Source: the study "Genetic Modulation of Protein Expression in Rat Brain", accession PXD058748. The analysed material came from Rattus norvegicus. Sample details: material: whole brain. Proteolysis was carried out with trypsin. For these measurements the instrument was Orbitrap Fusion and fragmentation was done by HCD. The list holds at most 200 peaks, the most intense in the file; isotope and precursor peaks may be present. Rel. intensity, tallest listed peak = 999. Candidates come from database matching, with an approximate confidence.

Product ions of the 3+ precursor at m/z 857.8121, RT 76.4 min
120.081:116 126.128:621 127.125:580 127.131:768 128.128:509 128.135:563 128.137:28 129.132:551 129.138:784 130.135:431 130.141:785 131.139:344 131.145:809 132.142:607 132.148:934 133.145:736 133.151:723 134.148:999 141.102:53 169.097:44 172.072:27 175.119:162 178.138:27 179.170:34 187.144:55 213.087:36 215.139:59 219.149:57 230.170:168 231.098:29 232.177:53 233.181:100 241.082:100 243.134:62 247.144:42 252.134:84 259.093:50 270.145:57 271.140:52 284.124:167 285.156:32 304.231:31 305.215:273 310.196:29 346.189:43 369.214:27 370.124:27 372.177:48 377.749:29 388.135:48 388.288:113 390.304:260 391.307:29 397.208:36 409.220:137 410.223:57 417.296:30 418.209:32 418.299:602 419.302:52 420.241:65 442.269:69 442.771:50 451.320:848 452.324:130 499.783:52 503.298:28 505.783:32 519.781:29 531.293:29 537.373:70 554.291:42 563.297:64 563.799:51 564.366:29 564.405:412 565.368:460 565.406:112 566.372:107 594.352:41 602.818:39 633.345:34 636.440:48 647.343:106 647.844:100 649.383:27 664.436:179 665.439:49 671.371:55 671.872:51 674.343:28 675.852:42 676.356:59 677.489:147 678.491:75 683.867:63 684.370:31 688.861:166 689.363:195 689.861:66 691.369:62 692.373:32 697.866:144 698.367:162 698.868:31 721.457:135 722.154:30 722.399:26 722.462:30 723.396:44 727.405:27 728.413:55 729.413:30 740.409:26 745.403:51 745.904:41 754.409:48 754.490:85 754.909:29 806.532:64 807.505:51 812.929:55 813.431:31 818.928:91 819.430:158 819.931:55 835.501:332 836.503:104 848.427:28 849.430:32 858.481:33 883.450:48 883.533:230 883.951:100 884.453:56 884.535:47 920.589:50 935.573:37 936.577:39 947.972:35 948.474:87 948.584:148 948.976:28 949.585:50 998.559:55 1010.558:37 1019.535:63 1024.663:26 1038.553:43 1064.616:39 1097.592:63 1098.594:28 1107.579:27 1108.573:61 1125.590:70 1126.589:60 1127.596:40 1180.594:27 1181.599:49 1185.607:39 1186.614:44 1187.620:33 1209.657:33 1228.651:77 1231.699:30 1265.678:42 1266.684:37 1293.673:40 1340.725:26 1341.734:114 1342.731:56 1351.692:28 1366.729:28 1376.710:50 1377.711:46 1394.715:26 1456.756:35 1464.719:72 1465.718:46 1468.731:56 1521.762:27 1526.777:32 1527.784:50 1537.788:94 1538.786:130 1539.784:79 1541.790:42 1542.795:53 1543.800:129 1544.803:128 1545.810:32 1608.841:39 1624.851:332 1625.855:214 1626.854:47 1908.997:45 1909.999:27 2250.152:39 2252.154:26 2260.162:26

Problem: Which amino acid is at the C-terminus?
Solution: K = lysine.

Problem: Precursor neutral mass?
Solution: It is 2570.414 Da, since (m/z − 1.00728) × 3 gives that value.

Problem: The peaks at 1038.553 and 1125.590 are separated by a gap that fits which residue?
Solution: The residue matching the gap of 87.037 is serine (S), residue mass 87.032.

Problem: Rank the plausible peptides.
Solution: (tmtpro)-DRDVTFSPATIEEELIK(tmtpro)
Probability: 99%
Other contenders: n/a

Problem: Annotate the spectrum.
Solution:
451.320 → y1 +K(tmtpro)
564.405 → y2 +I
677.489 → y3 +L
806.532 → y4 +E
935.573 → y5 +E
1064.616 → y6 +E
420.241 → b1 +(tmtpro)-D
691.369 → b3 +RD
346.189 → b3++
1038.553 → b6 +VTF
519.781 → b6++
1125.590 → b7 +S
563.297 → b7++
1293.673 → b9 +PA
647.343 → b9++
1394.715 → b10 +T
697.866 → b10++
754.409 → b11++ +I
818.928 → b12++ +E
883.450 → b13++ +E
947.972 → b14++ +E
674.343 → b3-NH3
1107.579 → b7-H2O
554.291 → b7-H2O++
602.818 → b8-H2O++
1376.710 → b10-H2O
688.861 → b10-H2O++
745.403 → b11-H2O++
1010.558 → a6
1097.592 → a7
1265.678 → a9
1366.729 → a10
252.134 → int(PAT-H2O)
270.145 → int(PAT)
370.124 → int(EEE-H2O)
372.177 → int(IEE)
388.135 → int(EEE)
120.081 → imm(F)
305.215 → tag ion
126.128 → reporter
127.125 → reporter
127.131 → reporter
128.128 → reporter
128.135 → reporter
128.137 → reporter
129.132 → reporter
129.138 → reporter
130.135 → reporter
130.141 → reporter
131.139 → reporter
131.145 → reporter
132.142 → reporter
132.148 → reporter
133.145 → reporter
133.151 → reporter
134.148 → reporter
452.324 → y1 M+1
563.799 → b7++ M+1
565.406 → y2 M+1
647.844 → b9++ M+1
678.491 → y3 M+1
689.363 → b10-H2O++ M+1
689.861 → b10-H2O++ M+2
692.373 → b3 M+1
698.367 → b10++ M+1
698.868 → b10++ M+2
745.904 → b11-H2O++ M+1
754.909 → b11++ M+1
819.430 → b12++ M+1
819.931 → b12++ M+2
883.951 → b13++ M+1
884.453 → b13++ M+2
936.577 → y5 M+1
1098.594 → a7 M+1
1126.589 → b7 M+1
1127.596 → b7 M+2
1266.684 → a9 M+1
1377.711 → b10-H2O M+1

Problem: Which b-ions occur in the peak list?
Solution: b1, b3, b6, b7, b9, b10, b11, b12, b13 and b14.